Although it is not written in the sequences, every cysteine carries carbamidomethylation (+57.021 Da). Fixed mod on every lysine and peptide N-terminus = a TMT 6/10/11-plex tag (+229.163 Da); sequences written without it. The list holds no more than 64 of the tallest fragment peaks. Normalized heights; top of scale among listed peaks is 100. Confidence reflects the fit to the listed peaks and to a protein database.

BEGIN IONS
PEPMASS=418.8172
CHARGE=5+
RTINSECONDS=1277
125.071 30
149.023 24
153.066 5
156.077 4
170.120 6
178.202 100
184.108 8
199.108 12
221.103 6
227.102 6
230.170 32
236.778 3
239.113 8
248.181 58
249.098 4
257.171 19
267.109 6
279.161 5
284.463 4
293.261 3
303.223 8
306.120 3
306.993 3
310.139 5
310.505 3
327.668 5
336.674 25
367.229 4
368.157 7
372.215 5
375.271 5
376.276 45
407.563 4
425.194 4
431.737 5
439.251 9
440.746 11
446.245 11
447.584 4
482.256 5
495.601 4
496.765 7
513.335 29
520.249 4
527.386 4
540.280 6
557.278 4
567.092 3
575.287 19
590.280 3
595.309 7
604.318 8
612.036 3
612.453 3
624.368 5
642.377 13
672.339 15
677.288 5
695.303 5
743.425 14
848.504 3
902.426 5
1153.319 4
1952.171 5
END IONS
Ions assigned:
y1+ +K 376.276
y2+ +H 513.335
y2++ 257.171
y3+ +E 642.377
y4+ +T 743.425
y4++ 372.215
y5++ +H 440.746
y8++ +PTE 604.318
y3-H2O+ 624.368
y5-H2O++ 431.737
y8-H2O++ 595.309
int(TEH) 368.157
int(PTEHTE) 695.303
cleaved tag 230.170
Possible identities:
1) NPPETDPTEHTEHK (0.90)
Modified residues: only the fixed ones
Molecular formula: C84[13C]8H142N22[15N]2O31
Calculated mass: 2089.0482 Da
Mass error: +0.7 ppm
Explained intensity: 29%
Bond coverage: 6 of 13
Protein match: Carboxylesterase 1C (Ces1c, P23953)
Position in protein: 541-554
Neutral mass: 2089.050 Da
Order not shown by the fragments: N1-D6, P7-E9

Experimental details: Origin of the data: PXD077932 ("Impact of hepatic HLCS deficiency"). This one is from Mus musculus. Sample details: run type: fraction series; material: liver; genotype: Hlcs floxed; time: 24 h fasted; tmt mix: eGFP-injected control and iCre-injected Hlcs liver knockout; fraction: 10. The peptides result from digestion with trypsin. Recorded with HCD fragmentation (instrument: Orbitrap Fusion Lumos).